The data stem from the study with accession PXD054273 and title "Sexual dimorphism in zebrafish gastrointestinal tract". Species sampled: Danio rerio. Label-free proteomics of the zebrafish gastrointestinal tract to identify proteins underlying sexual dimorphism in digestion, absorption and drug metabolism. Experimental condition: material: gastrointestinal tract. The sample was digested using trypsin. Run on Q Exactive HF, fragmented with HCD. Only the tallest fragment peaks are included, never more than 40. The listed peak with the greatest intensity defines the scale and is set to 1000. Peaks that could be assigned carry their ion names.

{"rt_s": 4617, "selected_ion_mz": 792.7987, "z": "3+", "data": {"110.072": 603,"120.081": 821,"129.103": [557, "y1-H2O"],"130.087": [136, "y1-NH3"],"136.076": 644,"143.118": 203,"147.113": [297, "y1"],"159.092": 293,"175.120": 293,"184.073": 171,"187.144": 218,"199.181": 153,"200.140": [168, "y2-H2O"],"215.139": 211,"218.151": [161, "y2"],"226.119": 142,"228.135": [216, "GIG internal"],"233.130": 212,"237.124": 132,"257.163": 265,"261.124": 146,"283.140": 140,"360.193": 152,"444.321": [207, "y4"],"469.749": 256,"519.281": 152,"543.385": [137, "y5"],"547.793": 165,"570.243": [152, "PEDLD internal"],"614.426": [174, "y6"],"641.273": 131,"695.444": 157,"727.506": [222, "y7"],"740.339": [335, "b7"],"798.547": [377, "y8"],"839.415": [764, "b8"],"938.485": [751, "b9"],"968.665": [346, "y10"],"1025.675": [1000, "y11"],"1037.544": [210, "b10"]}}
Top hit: VPEDLDAVVVGSGIGGLAIAVLLAK [0.99]
Modified residues: none | Formula: C108H186N26O33 | Precursor mass error: +2.8 ppm | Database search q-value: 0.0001 | Stretches of unproven order: V1-A7, G11-I14, G16-L17